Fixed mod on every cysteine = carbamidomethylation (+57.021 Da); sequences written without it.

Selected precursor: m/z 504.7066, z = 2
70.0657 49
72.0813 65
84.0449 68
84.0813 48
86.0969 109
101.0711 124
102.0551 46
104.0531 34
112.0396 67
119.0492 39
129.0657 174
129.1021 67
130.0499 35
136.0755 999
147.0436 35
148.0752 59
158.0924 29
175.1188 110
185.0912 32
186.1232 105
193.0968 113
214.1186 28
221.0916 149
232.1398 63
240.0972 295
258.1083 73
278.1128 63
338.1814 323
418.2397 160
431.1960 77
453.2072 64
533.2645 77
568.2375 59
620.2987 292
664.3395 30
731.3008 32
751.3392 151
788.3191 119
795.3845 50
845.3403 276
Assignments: y1 175.1188, y2 338.1814, y3 453.2072, y4 568.2375, y5 731.3008, y6 788.3191, y7 845.3403, b2 221.0916, b3 278.1128, y1-NH3 158.0924, a2 193.0968, Y immonium 136.0755
Potential peptides: {"YGGYDDYR": "99%"}
PTMs: none
Molecular formula: C45H57N11O16
Monoisotopic mass: 1007.3985 Da
Precursor error: +0.2 ppm
Share of listed intensity explained: 49%
Backbone bonds with an ion: 7 of 7
Organism: Toxoplasma gondii
Observed mass: 1007.399 Da
Order not fixed by the main ion series: none

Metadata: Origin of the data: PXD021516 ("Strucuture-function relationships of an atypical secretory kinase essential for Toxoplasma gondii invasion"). Material from Toxoplasma gondii GT1 was analysed. The proteins were cleaved with trypsin. Mass spectrometer: Q Exactive Plus.